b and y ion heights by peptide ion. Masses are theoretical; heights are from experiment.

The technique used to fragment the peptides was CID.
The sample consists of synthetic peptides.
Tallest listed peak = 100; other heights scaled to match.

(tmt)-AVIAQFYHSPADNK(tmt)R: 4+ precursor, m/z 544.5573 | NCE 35
MZ 175.119 INT 3 (y1)
MZ 301.207 INT 6 (b1)
MZ 323.714 INT 45 (y3++)
MZ 381.227 INT 1 (y4++)
MZ 385.214 INT 18 (y8+++)
MZ 400.276 INT 9 (b2)
MZ 416.746 INT 1 (y5++)
MZ 439.568 INT 8 (y9+++)
MZ 465.272 INT 43 (y6++)
MZ 488.591 INT 13 (y10+++)
MZ 508.788 INT 56 (y7++)
MZ 513.360 INT 43 (b3)
MZ 531.277 INT 3 (y11+++)
MZ 532.377 INT 1 (y2)
MZ 554.956 INT 2 (y12+++)
MZ 577.317 INT 100 (y8++)
MZ 580.327 INT 16 (b8++)
MZ 584.397 INT 17 (b4)
MZ 592.651 INT 1 (y13+++)
MZ 623.843 INT 23 (b9++)
MZ 625.674 INT 2 (y14+++)
MZ 646.420 INT 6 (y3)
MZ 658.849 INT 64 (y9++)
MZ 667.703 INT 34 (b14+++)
MZ 707.888 INT 2 (b11++)
MZ 712.456 INT 39 (b5)
MZ 732.383 INT 44 (y10++)
MZ 765.401 INT 41 (b12++)
MZ 796.413 INT 5 (y11++)
MZ 831.931 INT 3 (y12++)
MZ 832.484 INT 3 (y5)
MZ 859.524 INT 23 (b6)
MZ 888.473 INT 1 (y13++)
MZ 929.537 INT 5 (y6)
MZ 1016.569 INT 1 (y7)
MZ 1022.587 INT 12 (b7)

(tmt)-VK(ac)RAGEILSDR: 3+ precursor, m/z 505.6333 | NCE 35
MZ 175.119 INT 20 (y1)
MZ 290.146 INT 2 (y2)
MZ 328.226 INT 8 (b3++)
MZ 329.239 INT 5 (b1)
MZ 363.745 INT 2 (b4++)
MZ 377.178 INT 7 (y3)
MZ 392.256 INT 3 (b5++)
MZ 430.727 INT 2 (y8++)
MZ 456.777 INT 33 (b6++)
MZ 490.262 INT 42 (y4)
MZ 499.344 INT 14 (b2)
MZ 513.319 INT 7 (b7++)
MZ 569.861 INT 22 (b8++)
MZ 593.831 INT 6 (y10++)
MZ 603.346 INT 17 (y5)
MZ 613.377 INT 12 (b9++)
MZ 670.890 INT 100 (b10++)
MZ 732.389 INT 3 (y6)
MZ 789.410 INT 7 (y7)
MZ 860.447 INT 3 (y8)
MZ 912.546 INT 1 (b6)
MZ 1186.654 INT 2 (y10)

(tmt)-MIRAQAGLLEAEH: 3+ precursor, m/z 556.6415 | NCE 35
MZ 285.119 INT 1 (y2)
MZ 356.156 INT 2 (y3)
MZ 415.249 INT 1 (b5++)
MZ 479.279 INT 1 (b7++)
MZ 485.199 INT 3 (y4)
MZ 535.821 INT 8 (b8++)
MZ 592.363 INT 7 (b9++)
MZ 656.884 INT 32 (b10++)
MZ 692.403 INT 27 (b11++)
MZ 756.924 INT 100 (b12++)
MZ 768.389 INT 1 (y7)
MZ 839.426 INT 2 (y8)

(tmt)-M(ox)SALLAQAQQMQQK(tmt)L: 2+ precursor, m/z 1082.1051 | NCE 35
MZ 377.206 INT 4 (b1)
MZ 464.238 INT 4 (b2)
MZ 489.360 INT 13 (y2)
MZ 535.275 INT 10 (b3)
MZ 566.821 INT 1 (y7++)
MZ 617.418 INT 18 (y3)
MZ 648.359 INT 19 (b4)
MZ 701.887 INT 2 (y10++)
MZ 745.477 INT 23 (y4)
MZ 758.429 INT 2 (y11++)
MZ 761.443 INT 29 (b5)
MZ 814.971 INT 2 (y12++)
MZ 832.480 INT 25 (b6)
MZ 850.490 INT 4 (y13++)
MZ 876.517 INT 26 (y5)
MZ 960.539 INT 25 (b7)
MZ 1004.576 INT 30 (y6)
MZ 1016.558 INT 100 (b14++)
MZ 1031.576 INT 20 (b8)
MZ 1132.635 INT 33 (y7)
MZ 1159.634 INT 9 (b9)
MZ 1203.672 INT 55 (y8)
MZ 1287.693 INT 9 (b10)
MZ 1331.730 INT 49 (y9)
MZ 1402.767 INT 63 (y10)
MZ 1418.733 INT 9 (b11)
MZ 1515.851 INT 34 (y11)
MZ 1546.792 INT 6 (b12)
MZ 1628.936 INT 14 (y12)
MZ 1674.850 INT 4 (b13)
MZ 1699.973 INT 5 (y13)
MZ 1787.005 INT 7 (y14)

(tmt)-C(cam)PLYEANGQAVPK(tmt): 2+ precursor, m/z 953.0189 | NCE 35
MZ 376.276 INT 13 (y1)
MZ 390.201 INT 13 (b1)
MZ 473.328 INT 100 (y2)
MZ 487.254 INT 2 (b2)
MZ 571.822 INT 2 (y9++)
MZ 572.397 INT 10 (y3)
MZ 600.338 INT 9 (b3)
MZ 643.434 INT 7 (y4)
MZ 758.422 INT 4 (y12++)
MZ 763.401 INT 14 (b4)
MZ 771.493 INT 2 (y5)
MZ 828.514 INT 10 (y6)
MZ 892.444 INT 21 (b5)
MZ 942.557 INT 3 (y7)
MZ 963.481 INT 6 (b6)
MZ 1013.594 INT 11 (y8)
MZ 1077.524 INT 10 (b7)
MZ 1134.545 INT 4 (b8)
MZ 1142.637 INT 7 (y9)
MZ 1262.604 INT 13 (b9)
MZ 1305.700 INT 5 (y10)
MZ 1333.641 INT 24 (b10)
MZ 1432.709 INT 68 (b11)
MZ 1515.837 INT 18 (y12)
MZ 1529.762 INT 2 (b12)

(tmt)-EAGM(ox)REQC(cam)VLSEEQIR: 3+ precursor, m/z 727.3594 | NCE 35
MZ 273.156 INT 2 (y4++)
MZ 288.203 INT 3 (y2)
MZ 359.213 INT 17 (b1)
MZ 381.193 INT 3 (y6++)
MZ 395.708 INT 5 (b5++)
MZ 416.262 INT 30 (y3)
MZ 430.250 INT 10 (b2)
MZ 437.735 INT 2 (y7++)
MZ 460.229 INT 5 (b6++)
MZ 487.271 INT 10 (b3)
MZ 524.258 INT 6 (b7++)
MZ 545.304 INT 49 (y4)
MZ 567.285 INT 5 (y9++)
MZ 604.273 INT 10 (b8++)
MZ 631.314 INT 4 (y10++)
MZ 634.307 INT 9 (b4)
MZ 653.808 INT 16 (b9++)
MZ 674.347 INT 17 (y5)
MZ 695.835 INT 100 (y11++)
MZ 710.350 INT 23 (b10++)
MZ 753.866 INT 9 (b11++)
MZ 761.379 INT 41 (y6)
MZ 773.886 INT 24 (y12++)
MZ 790.408 INT 2 (b5)
MZ 818.387 INT 25 (b12++)
MZ 847.403 INT 3 (y13++)
MZ 874.463 INT 50 (y7)
MZ 875.914 INT 20 (y14++)
MZ 882.908 INT 47 (b13++)
MZ 911.433 INT 20 (y15++)
MZ 919.451 INT 4 (b6)
MZ 946.938 INT 45 (b14++)
MZ 973.531 INT 20 (y8)
MZ 1003.480 INT 29 (b15++)
MZ 1047.509 INT 1 (b7)
MZ 1133.562 INT 10 (y9)
MZ 1207.540 INT 2 (b8)
MZ 1261.620 INT 7 (y10)
MZ 1390.663 INT 5 (y11)

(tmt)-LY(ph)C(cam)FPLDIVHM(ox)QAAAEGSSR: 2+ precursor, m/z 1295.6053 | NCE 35
MZ 406.204 INT 7 (y4)
MZ 512.230 INT 1 (y10++)
MZ 535.247 INT 5 (y5)
MZ 586.284 INT 2 (b2)
MZ 606.284 INT 11 (y6)
MZ 677.321 INT 11 (y7)
MZ 686.836 INT 2 (y13++)
MZ 746.315 INT 3 (b3)
MZ 748.358 INT 9 (y8)
MZ 800.891 INT 3 (y15++)
MZ 849.417 INT 3 (y16++)
MZ 876.417 INT 10 (y9)
MZ 893.383 INT 22 (b4)
MZ 921.930 INT 2 (b12++)
MZ 957.448 INT 5 (b13++)
MZ 990.436 INT 2 (b5)
MZ 992.967 INT 5 (b14++)
MZ 1023.452 INT 18 (y10)
MZ 1028.485 INT 2 (b15++)
MZ 1093.007 INT 6 (b16++)
MZ 1103.520 INT 17 (b6)
MZ 1121.517 INT 4 (b17++)
MZ 1124.482 INT 9 (y19++)
MZ 1160.511 INT 30 (y11)
MZ 1165.033 INT 4 (b18++)
MZ 1208.549 INT 13 (b19++)
MZ 1218.547 INT 100 (b7)
MZ 1259.580 INT 46 (y12)
MZ 1331.631 INT 19 (b8)
MZ 1372.664 INT 51 (y13)
MZ 1430.699 INT 31 (b9)
MZ 1487.691 INT 13 (y14)
MZ 1567.758 INT 16 (b10)
MZ 1600.775 INT 3 (y15)
MZ 1697.828 INT 13 (y16)
MZ 1714.794 INT 4 (b11)
MZ 1842.852 INT 3 (b12)
MZ 1844.896 INT 3 (y17)
MZ 1913.889 INT 3 (b13)
MZ 1984.926 INT 6 (b14)

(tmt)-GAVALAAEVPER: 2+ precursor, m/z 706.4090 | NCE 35
MZ 287.192 INT 16 (b1)
MZ 304.162 INT 3 (y2)
MZ 358.229 INT 20 (b2)
MZ 401.214 INT 13 (y3)
MZ 442.745 INT 1 (y8++)
MZ 457.297 INT 24 (b3)
MZ 478.264 INT 21 (y9++)
MZ 500.283 INT 100 (y4)
MZ 527.798 INT 3 (y10++)
MZ 528.334 INT 40 (b4)
MZ 563.317 INT 13 (y11++)
MZ 629.325 INT 19 (y5)
MZ 641.418 INT 51 (b5)
MZ 700.362 INT 9 (y6)
MZ 712.456 INT 21 (b6)
MZ 771.400 INT 30 (y7)
MZ 783.493 INT 29 (b7)
MZ 884.484 INT 29 (y8)
MZ 912.535 INT 87 (b8)
MZ 955.521 INT 28 (y9)
MZ 1011.604 INT 43 (b9)
MZ 1054.589 INT 23 (y10)
MZ 1125.626 INT 8 (y11)
MZ 1237.699 INT 16 (b11)

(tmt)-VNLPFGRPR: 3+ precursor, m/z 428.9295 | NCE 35
MZ 175.119 INT 15 (y1)
MZ 214.640 INT 2 (y3++)
MZ 243.151 INT 3 (y4++)
MZ 272.172 INT 14 (y2)
MZ 316.685 INT 7 (y5++)
MZ 329.239 INT 47 (b1)
MZ 365.211 INT 48 (y6++)
MZ 421.753 INT 18 (y7++)
MZ 443.282 INT 55 (b2)
MZ 478.775 INT 12 (y8++)
MZ 485.294 INT 18 (y4)
MZ 507.308 INT 18 (b7++)
MZ 555.835 INT 24 (b8++)
MZ 556.366 INT 100 (b3)
MZ 632.363 INT 10 (y5)
MZ 653.418 INT 1 (b4)
MZ 729.415 INT 14 (y6)
MZ 800.487 INT 5 (b5)

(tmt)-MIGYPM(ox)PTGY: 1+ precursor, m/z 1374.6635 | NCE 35
MZ 437.203 INT 9 (y4)
MZ 474.295 INT 12 (b2)
MZ 531.316 INT 22 (b3)
MZ 681.291 INT 34 (y6)
MZ 694.380 INT 100 (b4)
MZ 791.432 INT 7 (b5)
MZ 844.355 INT 5 (y7)
MZ 901.376 INT 8 (y8)
MZ 938.468 INT 33 (b6)
MZ 1014.460 INT 10 (y9)
MZ 1136.568 INT 18 (b8)
MZ 1193.590 INT 16 (b9)

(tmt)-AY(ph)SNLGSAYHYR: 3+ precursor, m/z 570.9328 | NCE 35
MZ 175.119 INT 11 (y1)
MZ 238.124 INT 15 (y3++)
MZ 301.207 INT 8 (b1)
MZ 319.656 INT 16 (y4++)
MZ 338.182 INT 37 (y2)
MZ 355.174 INT 18 (y5++)
MZ 398.690 INT 26 (y6++)
MZ 427.201 INT 52 (y7++)
MZ 475.241 INT 60 (y3)
MZ 483.743 INT 22 (y8++)
MZ 540.765 INT 30 (y9++)
MZ 544.237 INT 74 (b2)
MZ 584.281 INT 5 (y10++)
MZ 631.269 INT 8 (b3)
MZ 638.305 INT 75 (y4)
MZ 687.308 INT 41 (b10++)
MZ 705.796 INT 7 (y11++)
MZ 709.342 INT 47 (y5)
MZ 745.312 INT 100 (b4)
MZ 768.840 INT 25 (b11++)
MZ 796.374 INT 46 (y6)
MZ 853.395 INT 80 (y7)
MZ 858.396 INT 29 (b5)
MZ 915.417 INT 11 (b6)
MZ 966.479 INT 5 (y8)
MZ 1002.450 INT 2 (b7)
MZ 1073.487 INT 3 (b8)
MZ 1236.550 INT 3 (b9)

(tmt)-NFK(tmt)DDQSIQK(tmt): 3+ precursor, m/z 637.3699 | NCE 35
MZ 344.213 INT 2 (b1)
MZ 376.276 INT 9 (y1)
MZ 424.773 INT 3 (b3++)
MZ 474.272 INT 1 (y6++)
MZ 482.287 INT 40 (b4++)
MZ 491.282 INT 5 (b2)
MZ 504.334 INT 10 (y2)
MZ 531.785 INT 3 (y7++)
MZ 539.800 INT 100 (b5++)
MZ 603.830 INT 9 (b6++)
MZ 617.418 INT 11 (y3)
MZ 647.346 INT 5 (b7++)
MZ 703.888 INT 5 (b8++)
MZ 704.450 INT 9 (y4)
MZ 710.414 INT 2 (y8++)
MZ 767.917 INT 5 (b9++)
MZ 783.948 INT 5 (y9++)
MZ 832.509 INT 25 (y5)
MZ 947.536 INT 9 (y6)
MZ 963.566 INT 1 (b4)
MZ 1062.563 INT 1 (y7)
MZ 1078.593 INT 1 (b5)

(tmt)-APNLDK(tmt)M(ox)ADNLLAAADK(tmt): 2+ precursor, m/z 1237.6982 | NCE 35
MZ 376.276 INT 33 (y1)
MZ 689.366 INT 11 (y11++)
MZ 704.414 INT 11 (y5)
MZ 740.414 INT 44 (b5)
MZ 867.995 INT 44 (y12++)
MZ 921.513 INT 22 (b13++)
MZ 1044.625 INT 100 (y8)
MZ 1050.064 INT 33 (b16++)
MZ 1087.598 INT 56 (y16++)
MZ 1097.672 INT 11 (b6)
MZ 1159.652 INT 33 (y9)
MZ 1315.744 INT 22 (b8)
MZ 1430.771 INT 33 (b9)
MZ 1734.982 INT 33 (y12)
MZ 1770.982 INT 11 (b12)